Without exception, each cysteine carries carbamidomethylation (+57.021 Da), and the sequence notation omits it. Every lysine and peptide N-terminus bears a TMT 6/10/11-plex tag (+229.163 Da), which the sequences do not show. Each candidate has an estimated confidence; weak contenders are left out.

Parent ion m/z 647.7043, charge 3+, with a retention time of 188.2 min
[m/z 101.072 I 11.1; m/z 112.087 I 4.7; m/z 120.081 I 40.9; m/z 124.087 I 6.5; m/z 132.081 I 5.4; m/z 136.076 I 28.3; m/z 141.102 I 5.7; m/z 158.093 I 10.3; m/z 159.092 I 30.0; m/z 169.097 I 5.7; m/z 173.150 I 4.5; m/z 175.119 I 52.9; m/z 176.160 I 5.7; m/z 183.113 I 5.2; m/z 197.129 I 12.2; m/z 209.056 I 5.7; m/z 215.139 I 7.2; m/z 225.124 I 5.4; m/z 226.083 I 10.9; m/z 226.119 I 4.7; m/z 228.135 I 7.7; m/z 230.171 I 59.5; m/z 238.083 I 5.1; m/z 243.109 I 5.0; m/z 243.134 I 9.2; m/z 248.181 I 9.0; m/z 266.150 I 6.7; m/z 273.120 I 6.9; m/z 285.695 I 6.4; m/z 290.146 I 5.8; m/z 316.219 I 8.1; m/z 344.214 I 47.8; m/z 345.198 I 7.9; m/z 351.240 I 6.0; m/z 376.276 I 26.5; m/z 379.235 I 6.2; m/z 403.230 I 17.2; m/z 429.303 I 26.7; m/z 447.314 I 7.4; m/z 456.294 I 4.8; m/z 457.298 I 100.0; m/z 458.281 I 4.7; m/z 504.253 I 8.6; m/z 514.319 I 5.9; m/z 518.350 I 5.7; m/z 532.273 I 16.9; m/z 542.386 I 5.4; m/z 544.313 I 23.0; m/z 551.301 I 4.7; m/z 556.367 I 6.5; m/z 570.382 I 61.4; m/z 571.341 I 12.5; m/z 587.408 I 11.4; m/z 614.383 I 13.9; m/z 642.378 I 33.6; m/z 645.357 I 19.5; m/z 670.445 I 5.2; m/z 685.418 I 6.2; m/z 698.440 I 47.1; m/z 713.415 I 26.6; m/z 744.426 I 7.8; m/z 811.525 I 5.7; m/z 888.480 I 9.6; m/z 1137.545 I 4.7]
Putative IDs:
* NLLQLNQGSVIELDR (0.99)
Modified residues: only the fixed ones
Theoretical neutral mass: 1940.0894 Da
Intensity explained: 57%
Backbone bonds with an ion: 12 of 14
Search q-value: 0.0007
Measured neutral mass: 1940.091 Da
Order not shown by the fragments: N6-Q7, G8-S9
What each peak is:
y1	175.119
y2	290.146
y3	403.230
y4	532.273
y5	645.357
y6	744.426
y8	888.480
b1	344.214
b2	457.298
b3	570.382
b4	698.440
b5	811.525
y1-NH3	158.093
y2-NH3	273.120
a1	316.219
a2	429.303
a3	542.386
a4	670.445
internal-IE-CO	215.139
internal-IE-H2O	225.124
internal-LN	228.135
internal-NQ	243.109
internal-IE	243.134
imm(Q)	101.072
imm(R-NH3)	112.087
intact tag	230.171

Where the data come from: Proteins were cut into peptides with trypsin. Fragment spectra were generated by HCD and measured on Q Exactive HF.